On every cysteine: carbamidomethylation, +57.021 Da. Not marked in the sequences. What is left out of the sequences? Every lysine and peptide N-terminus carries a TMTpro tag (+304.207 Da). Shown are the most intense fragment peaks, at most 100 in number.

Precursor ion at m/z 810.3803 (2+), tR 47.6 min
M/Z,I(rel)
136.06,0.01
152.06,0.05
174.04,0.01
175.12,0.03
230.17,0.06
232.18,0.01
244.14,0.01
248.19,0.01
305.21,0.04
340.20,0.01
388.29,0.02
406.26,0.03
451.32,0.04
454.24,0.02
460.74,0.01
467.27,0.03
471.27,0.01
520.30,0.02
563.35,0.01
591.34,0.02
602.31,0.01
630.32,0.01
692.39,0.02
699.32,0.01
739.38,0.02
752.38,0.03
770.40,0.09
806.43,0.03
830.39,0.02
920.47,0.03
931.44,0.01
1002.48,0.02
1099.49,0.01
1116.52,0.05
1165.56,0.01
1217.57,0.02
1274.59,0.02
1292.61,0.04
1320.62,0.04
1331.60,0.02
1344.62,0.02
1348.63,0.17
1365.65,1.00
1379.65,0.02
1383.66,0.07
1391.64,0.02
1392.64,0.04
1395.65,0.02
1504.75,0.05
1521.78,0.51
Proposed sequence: TNATNNMNLS(+79.97)R
Match confidence: very likely, 90%
Modified residues: phosphorylation on S10; Formula: C55[13C]7H108N19[15N]2O25PS; Calculated monoisotopic mass: 1618.7459 Da; Error: +0.1 ppm; Explained intensity: 13%; Cleavages seen: 8 of 10; Protein match: E3 ubiquitin-protein ligase HECTD1 (Hectd1, Q69ZR2); Position in protein: 1563-1573; Species: Mus musculus; Neutral mass: 1618.746 Da; Order taken from the database: M7-N8, L9-S10
Fragment matches: 175.12 is y1, 244.14 is y2-H3PO4, 305.21 is cleaved tag, 406.26 is b1, 471.27 is y4-H3PO4, 520.30 is b2, 563.35 is a3, 591.34 is b3, 602.31 is y5-H3PO4, 692.39 is b4, 806.43 is b5, 830.39 is y7-H3PO4, 920.47 is b6, 931.44 is y8-H3PO4, 1002.48 is y9-H3PO4, 1116.52 is y10-H3PO4, 1165.56 is b8

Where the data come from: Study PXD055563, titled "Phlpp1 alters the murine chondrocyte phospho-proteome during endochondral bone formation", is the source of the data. Sample origin: Mus musculus. Recorded for this sample: material: chondrocytes; extract: phosphopeptide enriched (Fe-NTA); fraction: 03. Protein digestion was performed with trypsin. Acquisition was done on Orbitrap Fusion Lumos.